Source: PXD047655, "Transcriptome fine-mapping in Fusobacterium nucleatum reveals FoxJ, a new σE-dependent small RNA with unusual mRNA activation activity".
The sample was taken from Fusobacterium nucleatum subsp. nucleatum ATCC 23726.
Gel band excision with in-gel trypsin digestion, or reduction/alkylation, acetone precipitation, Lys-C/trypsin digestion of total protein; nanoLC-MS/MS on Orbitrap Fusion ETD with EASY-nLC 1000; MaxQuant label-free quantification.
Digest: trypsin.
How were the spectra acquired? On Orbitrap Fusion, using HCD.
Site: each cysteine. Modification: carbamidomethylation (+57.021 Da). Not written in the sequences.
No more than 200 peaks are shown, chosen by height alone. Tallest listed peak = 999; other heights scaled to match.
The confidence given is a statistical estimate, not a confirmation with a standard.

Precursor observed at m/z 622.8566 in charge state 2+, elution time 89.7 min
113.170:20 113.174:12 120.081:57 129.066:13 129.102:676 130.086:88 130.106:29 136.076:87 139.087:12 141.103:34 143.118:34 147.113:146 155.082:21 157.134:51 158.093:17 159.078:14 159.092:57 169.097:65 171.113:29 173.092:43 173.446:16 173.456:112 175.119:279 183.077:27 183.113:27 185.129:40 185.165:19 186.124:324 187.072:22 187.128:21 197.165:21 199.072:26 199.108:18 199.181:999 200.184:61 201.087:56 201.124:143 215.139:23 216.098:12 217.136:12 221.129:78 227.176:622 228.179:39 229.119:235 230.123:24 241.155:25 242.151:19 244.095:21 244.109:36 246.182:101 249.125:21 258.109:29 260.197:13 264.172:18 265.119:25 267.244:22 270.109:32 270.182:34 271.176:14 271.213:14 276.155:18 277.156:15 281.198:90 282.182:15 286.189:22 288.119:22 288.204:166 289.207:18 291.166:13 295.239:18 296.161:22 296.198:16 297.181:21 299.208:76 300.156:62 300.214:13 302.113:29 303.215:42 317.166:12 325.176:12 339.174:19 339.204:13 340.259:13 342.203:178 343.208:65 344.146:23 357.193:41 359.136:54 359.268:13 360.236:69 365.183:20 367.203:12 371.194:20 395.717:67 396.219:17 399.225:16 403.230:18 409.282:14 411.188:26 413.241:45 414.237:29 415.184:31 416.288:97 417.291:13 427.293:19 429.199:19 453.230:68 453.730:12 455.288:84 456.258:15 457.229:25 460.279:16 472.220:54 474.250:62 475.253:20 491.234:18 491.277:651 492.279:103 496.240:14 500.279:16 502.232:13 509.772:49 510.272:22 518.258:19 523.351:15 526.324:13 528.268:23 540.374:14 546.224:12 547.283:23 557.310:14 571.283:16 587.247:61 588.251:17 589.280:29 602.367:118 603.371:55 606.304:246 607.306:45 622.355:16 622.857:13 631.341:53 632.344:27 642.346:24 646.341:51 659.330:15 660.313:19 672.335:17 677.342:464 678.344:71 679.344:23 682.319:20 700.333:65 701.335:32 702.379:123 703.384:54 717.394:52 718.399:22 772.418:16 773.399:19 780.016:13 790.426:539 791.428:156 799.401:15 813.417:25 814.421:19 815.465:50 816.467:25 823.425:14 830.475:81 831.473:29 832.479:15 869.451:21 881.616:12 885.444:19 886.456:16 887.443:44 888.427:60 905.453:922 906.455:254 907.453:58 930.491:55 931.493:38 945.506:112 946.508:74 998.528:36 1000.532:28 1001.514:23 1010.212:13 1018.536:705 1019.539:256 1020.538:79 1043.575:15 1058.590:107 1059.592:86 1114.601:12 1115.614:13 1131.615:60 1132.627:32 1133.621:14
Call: LLIDLADMGKR, probability 99%
Modified residues: none
Theoretical neutral mass: 1243.6958 Da
Cleavages seen: 10 of 10
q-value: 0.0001
From protein: Hydrolase, alpha/beta domain protein (HMPREF0397_0645, D5RBR0)
Protein positions: 190-200
Species: Fusobacterium nucleatum
Neutral mass: 1243.699 Da
Residues whose order the peaks leave open: none
Ions assigned:
mz,ion
157.134,internal LA-CO
158.093,y1-NH3
159.078,internal AD-CO
175.119,y1
185.129,internal LA
186.124,internal GK
187.072,internal AD
187.128,internal GK isotope
199.181,a2
200.184,a2 isotope
201.124,internal ID-CO
227.176,b2
228.179,b2 isotope
229.119,internal ID
230.123,internal ID isotope
286.189,y2-NH3
300.156,internal DLA
303.215,y2
317.166,internal MGK
339.174,y6 2+
340.259,b3
342.203,internal LID
343.208,internal LID isotope
360.236,y3
395.717,y7 2+
396.219,y7 2+ isotope
413.241,internal IDLA
415.184,internal DLAD
427.293,a4
453.230,y8 2+
453.730,y8 2+ isotope
455.288,b4
474.250,y4-NH3
475.253,y4-NH3 isotope
491.277,y4
492.279,y4 isotope
509.772,y9 2+
510.272,y9 2+ isotope
557.310,y10-H2O 2+
589.280,y5-NH3
606.304,y5
607.306,y5 isotope
622.857,precursor 2+
659.330,y6-H2O
660.313,y6-NH3
677.342,y6
678.344,y6 isotope
679.344,y6 2nd isotope
772.418,y7-H2O
773.399,y7-NH3
790.426,y7
791.428,y7 isotope
887.443,y8-H2O
888.427,y8-NH3
905.453,y8
906.455,y8 isotope
907.453,y8 2nd isotope
1000.532,y9-H2O
1001.514,y9-NH3
1018.536,y9
1019.539,y9 isotope
1020.538,y9 2nd isotope
1114.601,y10-NH3
1115.614,y10-NH3 isotope
1131.615,y10
1132.627,y10 isotope
1133.621,y10 2nd isotope